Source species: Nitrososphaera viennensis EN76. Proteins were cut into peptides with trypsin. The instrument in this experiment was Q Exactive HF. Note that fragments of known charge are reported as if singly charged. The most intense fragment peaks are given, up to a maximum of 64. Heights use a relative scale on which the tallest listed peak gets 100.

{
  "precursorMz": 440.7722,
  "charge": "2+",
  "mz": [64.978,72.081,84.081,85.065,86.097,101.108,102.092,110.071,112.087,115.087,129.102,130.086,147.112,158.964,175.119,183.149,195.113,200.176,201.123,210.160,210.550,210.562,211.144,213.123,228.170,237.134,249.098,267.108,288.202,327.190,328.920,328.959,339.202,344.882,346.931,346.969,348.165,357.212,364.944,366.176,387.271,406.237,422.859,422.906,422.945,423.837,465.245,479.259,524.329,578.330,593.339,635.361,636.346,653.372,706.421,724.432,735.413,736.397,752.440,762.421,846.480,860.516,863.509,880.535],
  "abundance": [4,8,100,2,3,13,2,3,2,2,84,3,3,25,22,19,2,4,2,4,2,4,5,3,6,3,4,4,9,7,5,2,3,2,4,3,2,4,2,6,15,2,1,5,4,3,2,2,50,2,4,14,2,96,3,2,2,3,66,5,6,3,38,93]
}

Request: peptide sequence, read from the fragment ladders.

The precursor has m/z 440.7722 and charge 2+, which gives a neutral mass of 879.530 Da.

We read the y series from the C-terminus, starting from water plus a proton (19.018):
y1 175.119: +156.101 = R
y2 288.202: +113.083 = L/I
y3 387.271: +99.069 = V
y4 524.329: +137.058 = H
y5 653.372: +129.043 = E
y6 752.440: +99.068 = V
MH+ exceeds the last y ion by 128.10, corresponding to K

Take a proton (1.007) as the start and read the b series from the N-terminus:
b2 228.170: +227.163 = a gap (could be K + V, in either order)
b3 357.212: +129.042 = E
b5 593.339: +236.127 = a gap (could be H + V, in either order)
b6 706.421: +113.082 = L/I
Subtracting water and the last b ion from MH+: 156.11 = R

The match is the peptide KVEHVIR. Its calculated mass is 879.529 Da. The steps do not tell L from I, so the letters chosen there are not shown by the ladders.

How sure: 99%
Assigned peaks:
- Imm-V, 72.08
- Imm-K-17, 84.08
- Imm-L/I, 86.10
- a1, 101.11
- Imm-H, 110.07
- Imm-R-17, 112.09
- y1, 175.12
- a2, 200.18
- b2-18, 210.16
- b2-17, 211.14
- b2, 228.17
- internal-HV, 237.13
- internal-EH-18, 249.10
- internal-EH, 267.11
- y2, 288.20
- y5^2, 327.19
- b3-18, 339.20
- internal-VEH-18, 348.17
- b3, 357.21
- internal-VEH, 366.18
- y3, 387.27
- internal-VEHV, 465.25
- internal-EHVI, 479.26
- y4, 524.33
- b5, 593.34
- y5-18, 635.36
- y5-17, 636.35
- y5, 653.37
- b6, 706.42
- y6-17, 735.41
- y6, 752.44
- prec, 880.54